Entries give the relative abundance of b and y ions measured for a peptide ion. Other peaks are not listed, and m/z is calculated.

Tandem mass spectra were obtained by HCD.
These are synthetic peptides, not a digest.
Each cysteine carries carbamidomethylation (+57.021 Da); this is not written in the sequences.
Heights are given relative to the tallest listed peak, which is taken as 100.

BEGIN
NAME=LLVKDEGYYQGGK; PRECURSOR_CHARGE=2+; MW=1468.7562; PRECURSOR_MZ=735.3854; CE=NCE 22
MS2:
[204.134,3] = y2
[227.175,38] = b2
[261.156,18] = y3
[326.244,14] = b3
[389.214,5] = y4
[454.339,4] = b4
[552.278,12] = y5
[569.366,13] = b5
[572.767,50] = y10^2+
[622.301,100] = y11^2+
[678.843,17] = y12^2+
[698.408,15] = b6
[715.341,4] = y6
[772.362,16] = y7
[901.405,18] = y8
[918.493,5] = b8
[1016.432,55] = y9
[1081.556,9] = b9
[1144.527,39] = y10
[1209.615,11] = b10
[1243.595,21] = y11
END

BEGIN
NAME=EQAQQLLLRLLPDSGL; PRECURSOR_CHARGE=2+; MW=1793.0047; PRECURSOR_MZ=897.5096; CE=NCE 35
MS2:
[132.102,10] = y1
[189.123,14] = y2
[258.108,24] = b2
[276.155,16] = y3
[329.146,9] = b3
[391.182,8] = y4
[457.204,3] = b4
[488.235,100] = y5
[540.812,5] = b9^2+
[585.263,3] = b5
[601.319,8] = y6
[698.347,3] = b6
[811.431,2] = b7
[870.504,13] = y8
[983.588,14] = y9
[1080.616,13] = b9
[1096.672,18] = y10
[1193.700,12] = b10
[1209.757,15] = y11
[1306.784,35] = b11
[1337.815,13] = y12
[1465.874,6] = y13
[1518.864,2] = b13
[1536.911,9] = y14
END

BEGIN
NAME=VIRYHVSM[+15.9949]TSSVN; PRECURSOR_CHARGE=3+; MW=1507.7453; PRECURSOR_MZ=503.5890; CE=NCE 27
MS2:
[133.061,100] = y1
[232.129,5] = y2
[369.261,2] = b3
[428.245,2] = b7^2+
[501.763,10] = b8^2+
[552.287,21] = b9^2+
[595.803,19] = b10^2+
[639.319,32] = b11^2+
[669.383,5] = b5
[688.853,7] = b12^2+
[768.452,10] = b6
[855.484,2] = b7
END

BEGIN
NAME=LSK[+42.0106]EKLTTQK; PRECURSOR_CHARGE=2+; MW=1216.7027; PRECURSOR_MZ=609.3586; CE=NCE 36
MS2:
[147.113,58] = y1
[201.123,33] = b2
[275.171,17] = y2
[371.229,19] = b3
[376.219,26] = y3
[472.277,4] = b8^2+
[477.267,31] = y4
[500.271,17] = b4
[509.301,41] = y8^2+
[552.817,100] = y9^2+
[590.351,31] = y5
[628.366,22] = b5
[718.446,35] = y6
[741.451,21] = b6
[842.498,9] = b7
[847.488,57] = y7
[1017.594,27] = y8
[1104.626,23] = y9
END